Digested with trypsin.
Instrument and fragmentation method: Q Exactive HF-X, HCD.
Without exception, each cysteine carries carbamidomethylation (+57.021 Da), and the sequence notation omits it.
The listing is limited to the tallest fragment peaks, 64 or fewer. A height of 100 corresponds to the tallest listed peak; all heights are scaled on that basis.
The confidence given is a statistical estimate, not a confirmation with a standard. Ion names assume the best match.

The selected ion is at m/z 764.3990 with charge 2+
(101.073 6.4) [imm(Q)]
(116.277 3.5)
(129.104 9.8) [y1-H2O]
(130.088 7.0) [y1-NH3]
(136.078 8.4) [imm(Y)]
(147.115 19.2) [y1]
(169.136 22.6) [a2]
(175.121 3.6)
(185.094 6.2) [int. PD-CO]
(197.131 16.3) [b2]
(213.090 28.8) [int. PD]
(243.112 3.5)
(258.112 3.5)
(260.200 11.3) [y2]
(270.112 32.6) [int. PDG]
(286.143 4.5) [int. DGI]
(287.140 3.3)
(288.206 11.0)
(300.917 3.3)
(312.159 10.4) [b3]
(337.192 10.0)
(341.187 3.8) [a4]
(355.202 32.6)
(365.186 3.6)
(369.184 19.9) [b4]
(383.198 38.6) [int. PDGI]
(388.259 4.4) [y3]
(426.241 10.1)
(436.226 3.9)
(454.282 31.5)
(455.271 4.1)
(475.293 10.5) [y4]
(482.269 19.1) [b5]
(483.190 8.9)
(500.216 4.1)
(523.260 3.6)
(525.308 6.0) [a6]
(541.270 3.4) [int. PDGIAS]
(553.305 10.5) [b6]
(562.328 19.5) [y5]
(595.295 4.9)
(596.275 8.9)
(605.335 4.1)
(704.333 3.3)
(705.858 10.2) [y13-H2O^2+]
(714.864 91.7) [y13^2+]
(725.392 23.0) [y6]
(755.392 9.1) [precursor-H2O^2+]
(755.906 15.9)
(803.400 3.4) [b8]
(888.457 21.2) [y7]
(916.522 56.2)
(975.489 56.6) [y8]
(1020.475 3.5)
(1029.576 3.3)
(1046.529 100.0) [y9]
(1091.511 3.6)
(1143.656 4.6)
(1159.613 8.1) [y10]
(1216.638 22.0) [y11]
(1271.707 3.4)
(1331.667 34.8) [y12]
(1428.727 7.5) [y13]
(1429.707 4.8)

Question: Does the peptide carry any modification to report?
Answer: No, none to report.

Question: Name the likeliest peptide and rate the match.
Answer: VPDGIASYYSSQIK
Reliability: confident, 99%
Also possible: nothing close
Another precursor seems to contribute: QEQNIPTITTDLR (2+), giving 175.121: y1, 258.112: b2, 288.206: y2, 500.216: b4, 605.335: y5, 916.522: y8, 1143.656: y10, 1271.707: y11